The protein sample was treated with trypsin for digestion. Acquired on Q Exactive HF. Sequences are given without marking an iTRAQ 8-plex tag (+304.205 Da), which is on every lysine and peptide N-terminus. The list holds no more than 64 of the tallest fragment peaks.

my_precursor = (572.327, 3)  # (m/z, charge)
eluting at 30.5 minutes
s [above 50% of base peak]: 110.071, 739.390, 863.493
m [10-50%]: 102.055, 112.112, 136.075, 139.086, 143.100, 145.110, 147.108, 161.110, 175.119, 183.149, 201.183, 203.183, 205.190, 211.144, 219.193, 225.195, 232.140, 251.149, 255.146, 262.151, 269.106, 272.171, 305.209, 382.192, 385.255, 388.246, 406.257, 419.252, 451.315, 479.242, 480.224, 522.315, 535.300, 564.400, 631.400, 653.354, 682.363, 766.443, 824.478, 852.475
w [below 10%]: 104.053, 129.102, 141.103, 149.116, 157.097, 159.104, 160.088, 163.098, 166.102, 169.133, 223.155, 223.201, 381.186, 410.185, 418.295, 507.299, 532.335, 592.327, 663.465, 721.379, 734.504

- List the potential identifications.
  TEFGLPLMHIPR
P(correct): 0.99

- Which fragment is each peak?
  102.055,imm(E)
104.053,imm(M)
110.071,imm(H)
175.119,y(1)
183.149,int(LP-CO)
211.144,int(LP)
223.155,int(HI-CO)
251.149,int(HI)
255.146,y(2)-NH3
269.106,int(MH)
272.171,y(2)
305.209,intact tag
382.192,int(LMH)
385.255,y(3)
406.257,b(1)
479.242,int(PLMH)
507.299,a(2)
522.315,y(4)
535.300,b(2)
592.327,int(PLMHI)
653.354,y(5)
682.363,b(3)
721.379,b(4)-H2O
739.390,b(4)
766.443,y(6)
824.478,a(5)
852.475,b(5)
863.493,y(7)

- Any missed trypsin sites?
  None.